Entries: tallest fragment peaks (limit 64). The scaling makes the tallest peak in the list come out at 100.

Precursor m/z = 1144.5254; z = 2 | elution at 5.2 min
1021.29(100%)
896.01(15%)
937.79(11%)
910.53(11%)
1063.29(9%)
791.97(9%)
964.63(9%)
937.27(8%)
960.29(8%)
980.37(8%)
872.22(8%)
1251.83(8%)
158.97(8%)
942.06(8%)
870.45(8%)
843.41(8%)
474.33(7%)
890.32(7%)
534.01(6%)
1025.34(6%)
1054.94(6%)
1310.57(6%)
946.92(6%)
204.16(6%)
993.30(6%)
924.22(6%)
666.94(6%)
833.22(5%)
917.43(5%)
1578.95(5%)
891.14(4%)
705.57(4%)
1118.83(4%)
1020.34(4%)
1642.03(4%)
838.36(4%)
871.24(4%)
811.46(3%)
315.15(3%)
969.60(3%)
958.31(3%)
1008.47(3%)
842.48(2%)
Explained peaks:
  474.33 b4-NH3
  811.46 y7
  910.53 b16-H2O++
  993.30 a8
  1021.29 b8 or y9
Rank 1: SNC[+57.0215]EC[+57.0215]IEKVM[+15.9949]LPSTATEFR - possible; or MDRTAGC[+57.0215]VTGGEEIYLLC[+57.0215]DK - unlikely

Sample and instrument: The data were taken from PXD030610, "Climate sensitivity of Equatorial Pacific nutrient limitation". Experimental condition: organism: marine plankton community; material: filtered near-surface seawater particles. The digesting enzyme was trypsin. Recorded on Orbitrap Fusion. Fragment masses are of low resolution, good to about 0.5 m/z.